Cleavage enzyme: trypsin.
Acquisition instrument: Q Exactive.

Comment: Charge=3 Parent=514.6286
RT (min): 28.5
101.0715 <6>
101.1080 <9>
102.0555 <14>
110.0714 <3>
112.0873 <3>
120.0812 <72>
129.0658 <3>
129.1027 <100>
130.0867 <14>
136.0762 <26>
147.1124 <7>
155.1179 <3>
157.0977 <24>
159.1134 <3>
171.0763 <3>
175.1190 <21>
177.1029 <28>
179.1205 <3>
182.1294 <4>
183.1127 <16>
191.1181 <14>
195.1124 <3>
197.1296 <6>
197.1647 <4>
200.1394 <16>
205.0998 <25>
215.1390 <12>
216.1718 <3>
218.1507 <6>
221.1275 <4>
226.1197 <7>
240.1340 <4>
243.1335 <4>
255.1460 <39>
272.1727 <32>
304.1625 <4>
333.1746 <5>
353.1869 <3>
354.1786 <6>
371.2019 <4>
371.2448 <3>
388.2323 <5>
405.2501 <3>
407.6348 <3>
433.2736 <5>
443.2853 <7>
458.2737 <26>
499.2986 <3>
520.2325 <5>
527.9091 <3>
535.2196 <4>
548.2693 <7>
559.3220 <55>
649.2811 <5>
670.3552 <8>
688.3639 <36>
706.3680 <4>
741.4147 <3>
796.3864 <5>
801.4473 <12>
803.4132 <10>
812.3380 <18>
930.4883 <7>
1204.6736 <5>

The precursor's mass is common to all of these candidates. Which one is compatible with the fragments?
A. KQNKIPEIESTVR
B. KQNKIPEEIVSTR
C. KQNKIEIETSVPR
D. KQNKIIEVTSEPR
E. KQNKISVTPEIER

KQNKIEIETSVPR, option C. b and y ions matched in the spectrum: 4 for A, 4 for B, 10 for C, 6 for D and 5 for E.

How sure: confident
Assigned peaks:
ion	m/z
y5	559.3220
y2-NH3	255.1460
y6	688.3639
y2	272.1727
b3-H2O++	177.1029
y4	458.2737
y1	175.1190
imm. E	102.0555
y7	801.4473
a1	101.1080
y6-H2O	670.3552
y8	930.4883
imm. Q	101.0715
b3-NH3	354.1786
y4-NH3++	221.1275
b2-NH3	240.1340
b3	371.2019
imm. R-NH3	112.0873
b4	499.2986
y3	371.2448